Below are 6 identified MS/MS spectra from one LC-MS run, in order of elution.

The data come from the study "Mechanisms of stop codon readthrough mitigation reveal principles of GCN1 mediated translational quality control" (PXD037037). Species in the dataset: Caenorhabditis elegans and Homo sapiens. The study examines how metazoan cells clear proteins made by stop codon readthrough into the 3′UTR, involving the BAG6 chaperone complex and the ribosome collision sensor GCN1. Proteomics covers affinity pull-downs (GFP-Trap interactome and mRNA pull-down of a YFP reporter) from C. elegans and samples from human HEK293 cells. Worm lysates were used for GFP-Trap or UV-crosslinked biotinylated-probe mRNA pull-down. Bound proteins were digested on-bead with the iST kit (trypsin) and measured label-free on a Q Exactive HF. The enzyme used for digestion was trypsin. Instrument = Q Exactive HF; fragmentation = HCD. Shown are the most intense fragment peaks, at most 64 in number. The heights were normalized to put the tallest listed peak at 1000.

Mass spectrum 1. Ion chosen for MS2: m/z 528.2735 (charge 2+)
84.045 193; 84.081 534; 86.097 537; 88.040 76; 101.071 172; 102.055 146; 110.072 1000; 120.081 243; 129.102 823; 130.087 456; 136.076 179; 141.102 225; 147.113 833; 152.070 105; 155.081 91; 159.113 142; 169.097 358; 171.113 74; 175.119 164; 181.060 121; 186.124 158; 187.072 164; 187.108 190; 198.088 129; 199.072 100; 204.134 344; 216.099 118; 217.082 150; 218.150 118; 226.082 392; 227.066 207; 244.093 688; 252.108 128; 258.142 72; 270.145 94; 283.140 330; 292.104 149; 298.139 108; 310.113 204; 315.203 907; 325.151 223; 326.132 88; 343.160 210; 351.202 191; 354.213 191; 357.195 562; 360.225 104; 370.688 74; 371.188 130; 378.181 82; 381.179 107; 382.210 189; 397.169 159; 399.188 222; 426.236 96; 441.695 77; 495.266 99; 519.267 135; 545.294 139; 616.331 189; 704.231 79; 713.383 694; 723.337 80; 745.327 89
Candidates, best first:
* QDVPATEPAK, probability 99%
Peaks accounted for: 84.045 immonium E-H2O, 84.081 immonium K-NH3, 88.040 immonium D, 101.071 a1, 102.055 immonium E, 129.102 y1-H2O, 130.087 y1-NH3, 141.102 internal PA-CO, 147.113 y1, 169.097 internal PA, 216.099 a2, 218.150 y2, 226.082 b2-H2O, 227.066 b2-NH3, 244.093 b2, 270.145 internal PAT, 298.139 internal EPA, 315.203 y3, 325.151 b3-H2O, 326.132 b3-NH3, 343.160 b3, 357.195 y7++, 399.188 internal PATE, 426.236 y4-H2O, 519.267 p-H2O++, 545.294 y5, 616.331 y6, 713.383 y7, 723.337 b7-H2O

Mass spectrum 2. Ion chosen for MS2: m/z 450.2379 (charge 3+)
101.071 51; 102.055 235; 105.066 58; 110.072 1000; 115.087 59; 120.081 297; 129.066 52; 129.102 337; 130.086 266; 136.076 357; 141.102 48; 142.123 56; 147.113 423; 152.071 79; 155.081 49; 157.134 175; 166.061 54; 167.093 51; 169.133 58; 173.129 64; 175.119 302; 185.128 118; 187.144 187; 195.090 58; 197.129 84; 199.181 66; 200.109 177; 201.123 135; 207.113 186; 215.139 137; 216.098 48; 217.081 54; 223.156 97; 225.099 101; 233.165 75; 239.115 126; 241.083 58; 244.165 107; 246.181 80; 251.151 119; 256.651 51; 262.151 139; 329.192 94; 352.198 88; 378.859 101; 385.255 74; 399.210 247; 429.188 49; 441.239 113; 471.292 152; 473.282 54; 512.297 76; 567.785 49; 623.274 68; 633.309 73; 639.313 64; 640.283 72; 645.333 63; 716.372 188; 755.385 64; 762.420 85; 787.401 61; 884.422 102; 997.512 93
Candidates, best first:
* ITHLENELHSR, probability 99%
Peaks accounted for: 102.055 immonium E, 110.072 immonium H, 175.119 y1, 187.144 a2, 197.129 b2-H2O, 200.109 y3++, 215.139 b2, 256.651 y4++, 262.151 y2, 352.198 b3, 378.859 y9+++, 399.210 y3, 512.297 y4, 567.785 y9++, 755.385 y6, 884.422 y7, 997.512 y8

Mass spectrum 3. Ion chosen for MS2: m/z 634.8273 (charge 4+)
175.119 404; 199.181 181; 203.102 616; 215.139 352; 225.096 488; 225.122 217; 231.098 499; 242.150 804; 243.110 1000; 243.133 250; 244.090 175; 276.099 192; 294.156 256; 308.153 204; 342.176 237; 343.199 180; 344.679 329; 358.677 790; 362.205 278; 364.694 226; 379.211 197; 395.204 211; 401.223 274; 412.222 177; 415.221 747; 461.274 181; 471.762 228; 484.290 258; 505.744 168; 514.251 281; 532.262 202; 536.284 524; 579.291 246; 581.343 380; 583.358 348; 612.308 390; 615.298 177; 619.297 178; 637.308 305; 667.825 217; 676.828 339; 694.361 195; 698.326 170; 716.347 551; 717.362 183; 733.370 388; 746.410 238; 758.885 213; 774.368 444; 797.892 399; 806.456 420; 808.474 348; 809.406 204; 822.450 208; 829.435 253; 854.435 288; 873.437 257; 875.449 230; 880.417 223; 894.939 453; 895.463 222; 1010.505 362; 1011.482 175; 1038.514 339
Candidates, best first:
* TPSHGVHLIEIEGGVHVHSAHVSH, probability 99%
Peaks accounted for: 215.139 internal IE-CO, 225.096 y2-H2O, 225.122 internal IE-H2O, 243.110 y2, 243.133 internal IE, 294.156 internal HGV, 342.176 y3, 358.677 b7++, 395.204 internal VHSA, 415.221 b8++, 471.762 b9++, 532.262 y15+++, 536.284 b10++, 579.291 b6, 612.308 y12++, 615.298 internal PSHGVH, 619.297 y6-H2O, 637.308 y6, 667.825 y13-H2O++, 676.828 y13++, 716.347 b7, 733.370 y14++, 774.368 y7, 797.892 y15++, 829.435 b8, 854.435 y16++, 873.437 y8

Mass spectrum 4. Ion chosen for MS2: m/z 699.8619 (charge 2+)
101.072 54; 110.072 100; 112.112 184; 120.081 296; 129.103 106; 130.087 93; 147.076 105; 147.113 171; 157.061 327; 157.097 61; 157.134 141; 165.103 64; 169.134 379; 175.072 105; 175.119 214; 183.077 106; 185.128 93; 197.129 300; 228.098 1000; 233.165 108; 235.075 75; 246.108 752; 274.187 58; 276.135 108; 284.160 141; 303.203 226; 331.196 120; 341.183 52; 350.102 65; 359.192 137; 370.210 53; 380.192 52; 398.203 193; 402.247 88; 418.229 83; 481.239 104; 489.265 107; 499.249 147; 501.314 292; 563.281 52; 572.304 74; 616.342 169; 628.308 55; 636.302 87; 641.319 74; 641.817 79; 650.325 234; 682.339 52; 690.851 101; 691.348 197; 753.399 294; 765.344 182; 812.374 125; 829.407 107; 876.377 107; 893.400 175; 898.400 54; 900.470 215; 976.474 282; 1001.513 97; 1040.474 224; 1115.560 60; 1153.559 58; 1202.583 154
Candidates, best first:
* QQLEFEAQHIR, probability 90%
Peaks accounted for: 101.072 a1, 110.072 immonium H, 120.081 immonium F, 175.119 y1, 370.210 b3, 481.239 b4-H2O, 499.249 b4, 563.281 y9-NH3++, 628.308 b5-H2O, 690.851 p-H2O++, 691.348 p-NH3++, 753.399 y6, 900.470 y7
Probable second peptide in the scan: SSALFQEM[+15.9949]ADGVK (2+), giving 147.113 y1, 175.072 b2, 246.108 b3, 303.203 y3, 359.192 b4, 418.229 y4, 489.265 y5, 636.302 y6, 765.344 y7, 893.400 y8, 1040.474 y9, 1153.559 y10

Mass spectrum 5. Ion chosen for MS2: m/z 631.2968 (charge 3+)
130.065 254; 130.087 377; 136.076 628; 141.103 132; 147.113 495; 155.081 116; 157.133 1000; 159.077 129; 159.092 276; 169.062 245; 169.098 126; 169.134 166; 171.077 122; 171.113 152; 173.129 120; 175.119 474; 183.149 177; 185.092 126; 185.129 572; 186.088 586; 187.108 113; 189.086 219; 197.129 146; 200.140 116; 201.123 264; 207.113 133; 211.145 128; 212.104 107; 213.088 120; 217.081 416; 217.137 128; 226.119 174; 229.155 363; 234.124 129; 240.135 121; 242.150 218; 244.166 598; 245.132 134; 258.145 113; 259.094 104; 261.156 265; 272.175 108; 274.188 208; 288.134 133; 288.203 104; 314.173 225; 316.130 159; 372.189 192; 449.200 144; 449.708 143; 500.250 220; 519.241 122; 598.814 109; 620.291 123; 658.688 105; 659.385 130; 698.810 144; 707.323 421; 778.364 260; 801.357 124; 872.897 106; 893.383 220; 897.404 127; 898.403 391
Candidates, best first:
* AIEWLGSNQDASTEENK, probability 99%
Peaks accounted for: 130.087 y1-NH3, 147.113 y1, 157.133 a2, 159.092 immonium W, 185.129 b2, 240.135 internal LGS-H2O, 258.145 internal LGS, 261.156 y2, 314.173 b3, 372.189 y3-H2O, 500.250 b4, 519.241 y4, 620.291 y5, 707.323 y6, 778.364 y7, 893.383 y8

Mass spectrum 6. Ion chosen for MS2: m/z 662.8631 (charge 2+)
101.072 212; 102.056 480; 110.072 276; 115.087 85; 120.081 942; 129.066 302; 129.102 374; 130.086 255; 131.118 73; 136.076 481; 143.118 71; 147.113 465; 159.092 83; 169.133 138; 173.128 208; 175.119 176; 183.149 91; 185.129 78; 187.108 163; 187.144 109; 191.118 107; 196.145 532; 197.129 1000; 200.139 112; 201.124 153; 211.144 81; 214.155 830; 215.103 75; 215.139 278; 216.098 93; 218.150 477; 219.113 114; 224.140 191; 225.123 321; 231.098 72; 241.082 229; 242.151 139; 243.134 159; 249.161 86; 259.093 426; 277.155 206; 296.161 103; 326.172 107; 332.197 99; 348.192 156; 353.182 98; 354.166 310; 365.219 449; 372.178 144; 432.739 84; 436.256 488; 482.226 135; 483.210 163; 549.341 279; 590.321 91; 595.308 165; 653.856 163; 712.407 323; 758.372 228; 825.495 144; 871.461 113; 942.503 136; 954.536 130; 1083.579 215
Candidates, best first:
* QIEELYLAFAK, probability 99%
Peaks accounted for: 101.072 a1, 102.056 immonium E, 120.081 immonium F, 129.102 y1-H2O, 130.086 y1-NH3, 136.076 immonium Y, 147.113 y1, 185.129 internal LA, 191.118 internal AF-CO, 200.139 y2-H2O, 201.124 y2-NH3, 214.155 a2, 215.139 internal IE-CO, 218.150 y2, 219.113 internal AF, 224.140 b2-H2O, 225.123 b2-NH3, 231.098 internal EE-CO, 241.082 internal EE-H2O, 242.151 b2, 243.134 internal IE, 249.161 internal LY-CO, 259.093 internal EE, 277.155 internal LY, 332.197 internal LAF, 348.192 y3-NH3, 353.182 b3-H2O, 354.166 b3-NH3, 365.219 y3, 372.178 internal IEE, 436.256 y4, 482.226 b4-H2O, 483.210 b4-NH3, 549.341 y5, 590.321 y10-NH3++, 595.308 b5-H2O, 653.856 p-H2O++, 712.407 y6, 758.372 b6-H2O, 825.495 y7, 871.461 b7-H2O, 942.503 b8-H2O, 954.536 y8, 1083.579 y9